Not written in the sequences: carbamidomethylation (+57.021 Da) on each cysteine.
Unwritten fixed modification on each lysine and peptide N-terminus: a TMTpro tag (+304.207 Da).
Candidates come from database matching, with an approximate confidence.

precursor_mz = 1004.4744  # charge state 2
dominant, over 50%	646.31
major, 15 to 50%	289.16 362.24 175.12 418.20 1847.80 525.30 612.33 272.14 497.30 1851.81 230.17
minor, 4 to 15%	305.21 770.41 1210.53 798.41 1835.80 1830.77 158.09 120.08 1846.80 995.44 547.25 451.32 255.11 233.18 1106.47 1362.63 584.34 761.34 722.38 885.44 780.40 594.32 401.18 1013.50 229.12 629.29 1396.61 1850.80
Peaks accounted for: imm F = 120.08, y1-NH3 = 158.09, y1 = 175.12, int(VE) = 229.12, y2-NH3 = 272.14, y2 = 289.16, intact tag = 305.21, b1 = 362.24, y3-NH3 = 401.18, y3 = 418.20, a2 = 497.30, b2 = 525.30, y4 = 547.25, a3 = 584.34, b3-H2O = 594.32, b3 = 612.33, y5-NH3 = 629.29, y5 = 646.31, y6 = 761.34, a4 = 770.41, b4-H2O = 780.40, b4 = 798.41, b5 = 885.44, y8 = 995.44, b6 = 1013.50, y9-NH3 = 1106.47, y10 = 1210.53, b9 = 1362.63, y11 = 1396.61
Candidate peptides:
1) GYSWSQFSDVEENR - confident, 99%
PTMs: only the fixed ones | Molecular formula: C82[13C]7H127N21[15N]2O30 | Theoretical neutral mass: 2006.9295 Da | Precursor error: +2.4 ppm | Explained intensity: 79% | Bond coverage: 12 of 13 | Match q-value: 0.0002 | Measured neutral mass: 2006.934 Da | Order taken from the database: F7-S8

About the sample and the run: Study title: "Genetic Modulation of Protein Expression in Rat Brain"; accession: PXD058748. In terms of species, the sample is from Rattus norvegicus. The sample: material: whole brain. Digestion protease: trypsin. Spectra were recorded on Orbitrap Fusion using HCD fragmentation.